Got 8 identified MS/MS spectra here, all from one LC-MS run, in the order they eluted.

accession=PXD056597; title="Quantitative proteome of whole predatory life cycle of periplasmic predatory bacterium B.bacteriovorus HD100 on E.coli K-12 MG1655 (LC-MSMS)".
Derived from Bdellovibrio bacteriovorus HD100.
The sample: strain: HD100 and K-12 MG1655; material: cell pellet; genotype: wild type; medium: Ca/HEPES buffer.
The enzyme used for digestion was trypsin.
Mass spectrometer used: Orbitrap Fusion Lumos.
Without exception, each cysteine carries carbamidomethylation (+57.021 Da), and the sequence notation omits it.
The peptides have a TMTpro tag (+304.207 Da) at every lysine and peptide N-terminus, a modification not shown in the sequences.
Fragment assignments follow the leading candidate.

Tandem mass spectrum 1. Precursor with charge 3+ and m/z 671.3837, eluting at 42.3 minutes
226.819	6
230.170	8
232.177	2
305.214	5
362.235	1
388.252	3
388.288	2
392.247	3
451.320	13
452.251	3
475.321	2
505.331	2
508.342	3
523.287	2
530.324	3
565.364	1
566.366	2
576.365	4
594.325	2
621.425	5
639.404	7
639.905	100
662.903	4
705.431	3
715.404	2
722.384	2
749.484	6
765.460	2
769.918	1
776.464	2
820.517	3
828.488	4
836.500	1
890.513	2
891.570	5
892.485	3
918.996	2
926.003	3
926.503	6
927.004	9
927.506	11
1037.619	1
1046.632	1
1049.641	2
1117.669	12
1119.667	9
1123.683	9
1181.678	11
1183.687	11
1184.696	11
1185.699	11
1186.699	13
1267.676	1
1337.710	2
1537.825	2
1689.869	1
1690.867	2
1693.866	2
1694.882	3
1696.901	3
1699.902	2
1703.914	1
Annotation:
1337.710 y(9)
1537.825 y(11) +TV
362.235 b(1) +G
475.321 b(2) +I
576.365 b(3) +T
305.214 cleaved tag
Likeliest peptide: GITVATNSNKNER
Estimated confidence: 0.90
Probable second peptide in the scan: M[Oxidation]AAGAGIK [z=2] - y(1) 451.320, b(2) 523.287, b(3) 594.325, y(3) 621.425, b(5) 722.384, y(5) 749.484, y(6) 820.517, b(7) 892.485

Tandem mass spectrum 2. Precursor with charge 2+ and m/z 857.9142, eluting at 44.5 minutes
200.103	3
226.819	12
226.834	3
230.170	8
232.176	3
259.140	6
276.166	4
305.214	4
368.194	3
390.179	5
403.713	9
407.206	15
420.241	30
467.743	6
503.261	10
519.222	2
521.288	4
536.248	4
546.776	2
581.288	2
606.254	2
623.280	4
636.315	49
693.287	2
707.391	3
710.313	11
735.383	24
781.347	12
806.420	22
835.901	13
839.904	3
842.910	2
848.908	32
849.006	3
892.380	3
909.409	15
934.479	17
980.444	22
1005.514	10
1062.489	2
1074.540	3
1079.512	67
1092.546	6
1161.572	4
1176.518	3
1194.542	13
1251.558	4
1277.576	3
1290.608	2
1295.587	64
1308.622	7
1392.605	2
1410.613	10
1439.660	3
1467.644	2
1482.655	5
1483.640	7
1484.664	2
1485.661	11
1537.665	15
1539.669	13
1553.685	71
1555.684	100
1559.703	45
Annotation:
276.166 y(2) +TR
407.206 y(3) +M
536.248 y(4) +E
623.280 y(5) +S
710.313 y(6) +S
781.347 y(7) +A
909.409 y(8) +Q
980.444 y(9) +A
1079.512 y(10) +V
1194.542 y(11) +D
1295.587 y(12) +T
420.241 b(1) +D
521.288 b(2) +T
636.315 b(3) +D
735.383 b(4) +V
806.420 b(5) +A
934.479 b(6) +Q
1005.514 b(7) +A
1092.546 b(8) +S
1308.622 b(10) +SE
1439.660 b(11) +M
259.140 y(2)-NH3
390.179 y(3)-NH3
519.222 y(4)-NH3
606.254 y(5)-NH3
693.287 y(6)-NH3
892.380 y(8)-NH3
1062.489 y(10)-NH3
1277.576 y(12)-H2O
1074.540 b(8)-H2O
1161.572 b(9)-H2O
1290.608 b(10)-H2O
707.391 a(4)
848.908 prec-H2O 2+
200.103 AQ internal
305.214 cleaved tag
Likeliest peptide: DTDVAQASSEMTR
Estimated confidence: 0.99

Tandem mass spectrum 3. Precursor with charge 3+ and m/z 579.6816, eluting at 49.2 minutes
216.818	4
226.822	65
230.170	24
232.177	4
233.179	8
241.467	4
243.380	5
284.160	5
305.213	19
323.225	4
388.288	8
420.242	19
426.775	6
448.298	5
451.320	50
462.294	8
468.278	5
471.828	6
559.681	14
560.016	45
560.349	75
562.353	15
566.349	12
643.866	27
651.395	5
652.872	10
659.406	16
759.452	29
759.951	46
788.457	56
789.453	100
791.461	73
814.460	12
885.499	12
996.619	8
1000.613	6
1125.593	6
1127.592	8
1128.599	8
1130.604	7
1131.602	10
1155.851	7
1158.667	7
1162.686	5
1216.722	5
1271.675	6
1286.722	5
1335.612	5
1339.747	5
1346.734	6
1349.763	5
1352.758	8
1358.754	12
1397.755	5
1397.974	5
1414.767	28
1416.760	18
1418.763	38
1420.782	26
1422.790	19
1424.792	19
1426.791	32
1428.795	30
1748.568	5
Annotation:
451.320 y(1) +K
566.349 y(2) +D
814.460 y(4) +TF
885.499 y(5) +A
659.406 y(6) 2+ +K
420.242 b(1) +D
426.775 b(2) 2+ +K
462.294 b(3) 2+ +A
1286.722 b(6) +TFD
643.866 b(6) 2+
305.213 cleaved tag
Likeliest peptide: DKATFDK
Estimated confidence: 0.90

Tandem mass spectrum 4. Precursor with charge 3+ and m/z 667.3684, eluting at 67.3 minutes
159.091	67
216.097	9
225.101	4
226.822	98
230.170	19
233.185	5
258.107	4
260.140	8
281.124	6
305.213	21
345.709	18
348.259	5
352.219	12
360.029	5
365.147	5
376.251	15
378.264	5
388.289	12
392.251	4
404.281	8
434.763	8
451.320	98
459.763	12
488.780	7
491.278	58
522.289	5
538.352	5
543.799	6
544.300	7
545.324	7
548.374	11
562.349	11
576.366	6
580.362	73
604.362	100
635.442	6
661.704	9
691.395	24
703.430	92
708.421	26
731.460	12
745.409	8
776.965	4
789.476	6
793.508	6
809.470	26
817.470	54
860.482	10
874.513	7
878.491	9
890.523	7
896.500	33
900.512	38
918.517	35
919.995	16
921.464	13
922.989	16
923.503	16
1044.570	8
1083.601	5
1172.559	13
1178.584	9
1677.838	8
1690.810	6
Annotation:
451.320 y(1) +K
580.362 y(2) +E
708.421 y(3) +Q
809.470 y(4) +T
896.500 y(5) +S
376.251 b(1) +A
491.278 b(2) +D
604.362 b(3) +L
703.430 b(4) +V
817.470 b(5) +N
918.517 b(6) +T
562.349 y(2)-H2O
691.395 y(3)-NH3
345.709 y(3)-H2O 2+
878.491 y(5)-H2O
900.512 b(6)-H2O
348.259 a(1)
576.366 a(3)
789.476 a(5)
890.523 a(6)
216.097 NT internal
258.107 QE internal
159.091 imm(W)
305.213 cleaved tag
Likeliest peptide: ADLVNTWSTQEK
Estimated confidence: 0.99

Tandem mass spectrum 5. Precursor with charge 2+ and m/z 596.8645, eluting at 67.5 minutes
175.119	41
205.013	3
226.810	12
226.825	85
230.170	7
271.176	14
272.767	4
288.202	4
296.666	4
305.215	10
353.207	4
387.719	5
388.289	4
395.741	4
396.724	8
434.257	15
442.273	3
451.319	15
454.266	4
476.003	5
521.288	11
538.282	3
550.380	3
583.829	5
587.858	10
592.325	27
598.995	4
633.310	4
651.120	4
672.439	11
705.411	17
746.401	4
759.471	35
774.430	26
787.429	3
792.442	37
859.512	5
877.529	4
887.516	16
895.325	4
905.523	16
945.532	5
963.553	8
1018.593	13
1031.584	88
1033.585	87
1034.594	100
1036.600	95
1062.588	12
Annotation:
175.119 y(1) +R
288.202 y(2) +L
672.439 y(6)
759.471 y(7) +S
434.257 b(1) +E
521.288 b(2) +S
592.325 b(3) +A
705.411 b(4) +L
792.442 b(5) +S
905.523 b(6) +I
271.176 y(2)-NH3
774.430 b(5)-H2O
887.516 b(6)-H2O
877.529 a(6)
587.858 prec-H2O 2+
305.215 cleaved tag
Likeliest peptide: ESALSILR
Estimated confidence: 0.99

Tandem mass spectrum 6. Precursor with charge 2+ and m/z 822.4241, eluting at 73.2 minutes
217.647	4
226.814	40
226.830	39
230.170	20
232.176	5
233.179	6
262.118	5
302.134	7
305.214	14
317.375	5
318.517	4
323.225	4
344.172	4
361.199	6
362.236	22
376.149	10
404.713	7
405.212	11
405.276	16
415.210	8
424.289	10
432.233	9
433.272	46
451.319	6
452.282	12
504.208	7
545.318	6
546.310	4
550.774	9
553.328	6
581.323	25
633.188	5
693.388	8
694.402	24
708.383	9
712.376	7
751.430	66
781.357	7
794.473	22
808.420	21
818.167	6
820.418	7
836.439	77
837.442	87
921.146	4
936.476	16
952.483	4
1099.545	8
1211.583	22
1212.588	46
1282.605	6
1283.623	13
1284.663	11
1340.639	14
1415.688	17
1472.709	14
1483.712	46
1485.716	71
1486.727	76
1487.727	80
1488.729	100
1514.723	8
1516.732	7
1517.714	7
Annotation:
361.199 y(2) +WR
432.233 y(3) +A
545.318 y(4) +L
708.383 y(5) +Y
836.439 y(6) +Q
1211.583 y(9) +PYD
1282.605 y(10) +A
362.236 b(1) +G
433.272 b(2) +A
693.388 b(4) +PY
808.420 b(5) +D
936.476 b(6) +Q
1099.545 b(7) +Y
344.172 y(2)-NH3
415.210 y(3)-NH3
405.276 a(2)
376.149 PYD internal
405.212 QYL internal
504.208 PYDQ internal
305.214 cleaved tag
Likeliest peptide: GAPYDQYLAWR
Estimated confidence: 0.90

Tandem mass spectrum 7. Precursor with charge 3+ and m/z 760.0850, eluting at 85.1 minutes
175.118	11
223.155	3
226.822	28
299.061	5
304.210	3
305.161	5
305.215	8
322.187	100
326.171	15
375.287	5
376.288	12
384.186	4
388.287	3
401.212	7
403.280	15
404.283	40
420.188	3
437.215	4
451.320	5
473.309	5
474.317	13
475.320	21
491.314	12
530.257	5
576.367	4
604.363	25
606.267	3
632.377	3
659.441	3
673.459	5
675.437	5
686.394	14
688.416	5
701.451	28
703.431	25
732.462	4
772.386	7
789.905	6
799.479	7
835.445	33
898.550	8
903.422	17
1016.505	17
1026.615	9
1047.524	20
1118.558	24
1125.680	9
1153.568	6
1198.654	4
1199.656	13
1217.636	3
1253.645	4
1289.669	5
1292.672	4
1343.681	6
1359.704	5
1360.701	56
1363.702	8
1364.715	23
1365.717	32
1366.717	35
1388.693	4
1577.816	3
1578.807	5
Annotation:
175.118 y(1) +R
401.212 y(3) +PE
530.257 y(4) +E
772.386 y(6) +IE
903.422 y(7) +M
1016.505 y(8) +L
1153.568 y(9) +H
404.283 b(1) +V
491.314 b(2) +S
701.451 b(4) +PL
1026.615 b(7) +PLD
1125.680 b(8) +V
688.416 b(10) 2+ +HL
384.186 y(3)-NH3
473.309 b(2)-H2O
376.288 a(1)
673.459 a(4)
326.171 PLD internal
305.215 cleaved tag
Likeliest peptide: VSPLPLDVHLMIEEPER
Estimated confidence: 0.90
Next best: VSPIPLDVHLMIEEPER (prob. 0.05)
Leucine and isoleucine cannot be told apart here.

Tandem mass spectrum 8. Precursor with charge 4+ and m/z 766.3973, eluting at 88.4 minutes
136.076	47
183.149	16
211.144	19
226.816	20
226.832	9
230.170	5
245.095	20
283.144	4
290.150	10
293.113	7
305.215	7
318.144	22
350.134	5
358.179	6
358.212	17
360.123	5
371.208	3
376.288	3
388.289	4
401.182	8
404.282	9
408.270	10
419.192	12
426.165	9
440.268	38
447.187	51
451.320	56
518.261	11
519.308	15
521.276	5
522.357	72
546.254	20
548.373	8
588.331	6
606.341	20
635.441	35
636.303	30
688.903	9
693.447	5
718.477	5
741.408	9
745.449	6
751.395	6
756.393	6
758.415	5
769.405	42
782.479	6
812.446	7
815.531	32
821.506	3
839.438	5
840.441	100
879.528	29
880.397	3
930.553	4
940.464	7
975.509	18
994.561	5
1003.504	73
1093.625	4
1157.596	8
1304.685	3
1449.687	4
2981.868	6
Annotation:
451.320 y(1) +K
522.357 y(2) +A
635.441 y(3) +I
782.479 y(4) +M[Oxidation]
879.528 y(5) +P
440.268 y(5) 2+
994.561 y(6) +D
1304.685 y(8) +FY
404.282 b(1) +V
519.308 b(2) +D
606.341 b(3) +S
769.405 b(4) +Y
840.441 b(5) +A
1003.504 b(6) +Y
1449.687 b(10)
718.477 y(4)-CH4SO
815.531 y(5)-CH4SO
408.270 y(5)-CH4SO 2+
930.553 y(6)-CH4SO
1093.625 y(7)-CH4SO
588.331 b(3)-H2O
751.395 b(4)-H2O
376.288 a(1)
741.408 a(4)
812.446 a(5)
975.509 a(6)
183.149 PI-CO internal
211.144 PI internal
245.095 PM[Oxidation] internal
293.113 YE internal
318.144 YPG internal
350.134 GYE internal
358.179 PM[Oxidation]I internal
358.212 PIF internal
360.123 DPM[Oxidation] internal
426.165 FYD internal
447.187 PGYE internal
521.276 PIFY internal
546.254 PGYEV internal
636.303 PIFYD internal
136.076 imm(Y)
305.215 cleaved tag
Likeliest peptide: VDSYAYPGYEVPIFYDPM[Oxidation]IAK
Estimated confidence: 0.99